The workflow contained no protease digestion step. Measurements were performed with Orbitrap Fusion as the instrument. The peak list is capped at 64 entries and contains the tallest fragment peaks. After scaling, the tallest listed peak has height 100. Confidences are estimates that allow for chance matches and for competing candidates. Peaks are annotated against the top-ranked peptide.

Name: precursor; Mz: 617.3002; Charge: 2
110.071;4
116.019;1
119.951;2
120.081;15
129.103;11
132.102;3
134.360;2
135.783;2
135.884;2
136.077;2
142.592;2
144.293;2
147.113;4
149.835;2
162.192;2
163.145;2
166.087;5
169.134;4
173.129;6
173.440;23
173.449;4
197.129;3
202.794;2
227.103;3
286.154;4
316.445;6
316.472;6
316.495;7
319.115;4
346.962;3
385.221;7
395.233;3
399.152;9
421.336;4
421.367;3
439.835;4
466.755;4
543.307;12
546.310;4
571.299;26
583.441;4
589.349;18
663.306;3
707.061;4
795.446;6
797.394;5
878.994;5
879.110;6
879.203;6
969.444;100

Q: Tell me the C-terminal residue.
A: F (phenylalanine).

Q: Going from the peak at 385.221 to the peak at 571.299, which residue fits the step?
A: Here the gap is 186.078, a match for tryptophan (W) with its residue mass of 186.079.

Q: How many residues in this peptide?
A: Its length is 10 residues.

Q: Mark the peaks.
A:
166.087,y1+
663.306,y6+
286.154,b2+
385.221,b3+
571.299,b4+
797.394,b6+
969.444,b8+
543.307,a4+
227.103,int. PE
399.152,int. PEGD
120.081,imm F

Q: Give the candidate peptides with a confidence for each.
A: REVWPEGDVF
Posterior probability: 99%

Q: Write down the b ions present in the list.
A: b2, b3, b4, b6 and b8.

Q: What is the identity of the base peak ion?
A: Ion: b8+. m/z: 969.444. Corresponds to the first 8 residues (REVWPEGD), charge 1+.